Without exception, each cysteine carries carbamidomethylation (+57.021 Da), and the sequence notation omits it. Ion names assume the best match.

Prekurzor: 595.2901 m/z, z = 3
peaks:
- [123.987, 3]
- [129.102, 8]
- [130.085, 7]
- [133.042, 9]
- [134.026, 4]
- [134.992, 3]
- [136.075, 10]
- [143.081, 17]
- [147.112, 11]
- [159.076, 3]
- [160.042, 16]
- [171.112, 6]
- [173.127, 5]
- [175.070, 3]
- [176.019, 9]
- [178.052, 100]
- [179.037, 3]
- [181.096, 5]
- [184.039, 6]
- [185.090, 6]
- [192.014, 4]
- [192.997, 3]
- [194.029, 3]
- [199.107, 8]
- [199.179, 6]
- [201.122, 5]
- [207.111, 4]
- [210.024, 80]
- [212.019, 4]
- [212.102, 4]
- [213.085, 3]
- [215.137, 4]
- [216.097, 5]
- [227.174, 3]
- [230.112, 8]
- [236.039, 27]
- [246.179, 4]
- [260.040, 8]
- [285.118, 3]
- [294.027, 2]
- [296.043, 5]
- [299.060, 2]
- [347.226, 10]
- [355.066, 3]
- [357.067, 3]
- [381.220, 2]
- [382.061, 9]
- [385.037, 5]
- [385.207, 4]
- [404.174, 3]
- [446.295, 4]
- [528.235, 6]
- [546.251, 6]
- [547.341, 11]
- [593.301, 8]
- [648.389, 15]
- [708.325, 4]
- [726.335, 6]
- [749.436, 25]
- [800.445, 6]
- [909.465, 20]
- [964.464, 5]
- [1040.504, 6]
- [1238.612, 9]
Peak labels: y1 +K 147.112, y2 +V 246.179, y3 +T 347.226, y4 +V 446.295, y5 +T 547.341, y6 +T 648.389, y7 +T 749.436, y8 +C 909.465, y9 +M 1040.504, y11 +PT 1238.612, b2 +AA 143.081, b3 +S 230.112, b6 +SQT 546.251, y1-H2O 129.102, y1-NH3 130.085, y4-NH3++ 215.137, b3-H2O 212.102, b6-H2O 528.235, b8-H2O 726.335, internal-SSQT 404.174, C(cam) immonium 133.042
Putative peptide: AASSQTPTMCTTTVTVK (confidence 99%)
Modifications: only the fixed ones
Elemental formula: C72H126N20O28S2
Share of listed intensity explained: 32%
Backbone bonds with an ion: 12 of 16
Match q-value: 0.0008

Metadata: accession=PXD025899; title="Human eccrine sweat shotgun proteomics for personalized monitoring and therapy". This sample is of Homo sapiens origin. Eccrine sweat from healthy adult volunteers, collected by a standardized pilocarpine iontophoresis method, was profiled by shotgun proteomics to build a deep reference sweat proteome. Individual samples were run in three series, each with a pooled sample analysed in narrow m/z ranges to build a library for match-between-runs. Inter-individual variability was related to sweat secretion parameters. Experimental condition: material: eccrine sweat; clinical group: healthy. Protein cleavage by trypsin. Spectra from Q Exactive Plus. Where isotope peaks gave a fragment's charge, it was converted to its singly charged m/z.